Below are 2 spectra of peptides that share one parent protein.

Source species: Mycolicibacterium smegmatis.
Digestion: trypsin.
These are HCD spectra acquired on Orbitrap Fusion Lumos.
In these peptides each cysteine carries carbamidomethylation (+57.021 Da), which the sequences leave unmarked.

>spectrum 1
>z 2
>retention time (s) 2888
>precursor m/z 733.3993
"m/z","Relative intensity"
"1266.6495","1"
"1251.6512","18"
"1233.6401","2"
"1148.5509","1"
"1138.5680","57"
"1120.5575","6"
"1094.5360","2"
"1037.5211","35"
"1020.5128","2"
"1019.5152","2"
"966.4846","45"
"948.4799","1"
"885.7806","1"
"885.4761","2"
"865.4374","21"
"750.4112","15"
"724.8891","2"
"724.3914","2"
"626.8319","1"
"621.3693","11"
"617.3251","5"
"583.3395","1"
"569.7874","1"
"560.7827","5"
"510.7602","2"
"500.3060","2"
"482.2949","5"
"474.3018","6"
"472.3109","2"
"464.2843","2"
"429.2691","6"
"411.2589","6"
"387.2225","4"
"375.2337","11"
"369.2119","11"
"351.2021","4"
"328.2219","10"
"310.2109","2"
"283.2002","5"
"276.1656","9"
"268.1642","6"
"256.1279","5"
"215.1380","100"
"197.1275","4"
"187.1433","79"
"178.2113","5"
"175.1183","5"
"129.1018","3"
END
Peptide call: TLITATDEFVVTR (99%)
Explained peaks: {"175.1183": "y1", "276.1656": "y2", "375.2337": "y3", "474.3018": "y4", "621.3693": "y5", "750.4112": "y6", "865.4374": "y7", "966.4846": "y8", "1037.5211": "y9", "1138.5680": "y10", "569.7874": "y10++", "1251.6512": "y11", "215.1380": "b2", "328.2219": "b3", "429.2691": "b4", "500.3060": "b5", "948.4799": "y8-H2O", "1019.5152": "y9-H2O", "1120.5575": "y10-H2O", "560.7827": "y10-H2O++", "1233.6401": "y11-H2O", "617.3251": "y11-H2O++", "197.1275": "b2-H2O", "310.2109": "b3-H2O", "411.2589": "b4-H2O", "482.2949": "b5-H2O", "583.3395": "b6-H2O", "187.1433": "a2", "472.3109": "a5", "724.3914": "p-H2O++", "724.8891": "p-NH3++", "387.2225": "int. ITAT"}

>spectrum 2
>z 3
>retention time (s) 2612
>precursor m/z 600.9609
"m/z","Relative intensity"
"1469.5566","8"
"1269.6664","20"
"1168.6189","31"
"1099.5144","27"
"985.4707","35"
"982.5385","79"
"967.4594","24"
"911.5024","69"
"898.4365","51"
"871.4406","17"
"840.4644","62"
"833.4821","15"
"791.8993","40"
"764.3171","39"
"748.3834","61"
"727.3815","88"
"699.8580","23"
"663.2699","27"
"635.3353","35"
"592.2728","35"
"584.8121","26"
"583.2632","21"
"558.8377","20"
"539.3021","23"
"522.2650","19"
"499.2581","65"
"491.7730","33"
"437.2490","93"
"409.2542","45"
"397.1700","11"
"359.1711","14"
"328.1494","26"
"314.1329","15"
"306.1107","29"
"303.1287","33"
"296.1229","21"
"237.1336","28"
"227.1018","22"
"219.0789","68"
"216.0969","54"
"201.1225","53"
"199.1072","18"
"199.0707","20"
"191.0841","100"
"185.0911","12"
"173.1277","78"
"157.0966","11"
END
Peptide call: SMSPETWAALSTHLNR (99%)
Explained peaks: {"539.3021": "y4", "727.3815": "y6", "840.4644": "y7", "911.5024": "y8", "982.5385": "y9", "491.7730": "y9++", "1168.6189": "y10", "584.8121": "y10++", "1269.6664": "y11", "635.3353": "y11++", "699.8580": "y12++", "748.3834": "y13++", "499.2581": "y13+++", "791.8993": "y14++", "219.0789": "b2", "306.1107": "b3", "191.0841": "a2", "157.0966": "int. SP-CO", "173.1277": "int. LS-CO", "185.0911": "int. SP", "199.1072": "int. PE-CO", "201.1225": "int. LS", "227.1018": "int. PE", "296.1229": "int. SPE-H2O", "314.1329": "int. SPE", "328.1494": "int. PET", "359.1711": "int. TWA"}

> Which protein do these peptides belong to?
Carboxymuconolactone decarboxylase (MSMEI_0884, I7G4D8).

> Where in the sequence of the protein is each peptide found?
TLITATDEFVVTR (127-139), SMSPETWAALSTHLNR (140-155).

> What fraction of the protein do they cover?
29 out of 186 residues (16%).